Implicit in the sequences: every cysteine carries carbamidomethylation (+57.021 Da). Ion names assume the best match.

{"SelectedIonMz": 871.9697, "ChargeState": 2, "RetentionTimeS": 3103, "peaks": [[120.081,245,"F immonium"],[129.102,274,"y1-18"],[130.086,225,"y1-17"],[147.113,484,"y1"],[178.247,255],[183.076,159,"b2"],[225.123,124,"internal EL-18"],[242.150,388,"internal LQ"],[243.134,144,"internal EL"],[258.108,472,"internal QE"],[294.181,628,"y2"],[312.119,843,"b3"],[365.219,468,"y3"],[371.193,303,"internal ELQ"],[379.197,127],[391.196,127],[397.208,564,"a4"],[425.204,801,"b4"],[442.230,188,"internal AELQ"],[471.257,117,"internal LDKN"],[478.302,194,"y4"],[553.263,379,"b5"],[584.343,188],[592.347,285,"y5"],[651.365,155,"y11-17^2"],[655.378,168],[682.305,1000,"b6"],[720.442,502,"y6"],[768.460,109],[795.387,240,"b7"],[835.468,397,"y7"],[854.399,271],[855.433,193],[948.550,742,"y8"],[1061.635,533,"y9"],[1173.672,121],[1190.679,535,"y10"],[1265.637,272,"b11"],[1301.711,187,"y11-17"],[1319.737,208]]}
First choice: [Gln->pyro-Glu]-QAELQEILDKNIAFK [0.99]
Mods: cyclisation to pyroglutamate on the N-terminus; Molecular formula: C79H127N19O25; Monoisotopic mass: 1741.9251 Da; Precursor error: -0.1 ppm; Residues the ladder does not order: Q1-A2

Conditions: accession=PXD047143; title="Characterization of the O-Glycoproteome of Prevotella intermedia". Sample: Prevotella intermedia ATCC 25611 = DSM 20706. Experimental condition: strain: ATCC 25611. Cleaved with trypsin. Run on Orbitrap Fusion Lumos.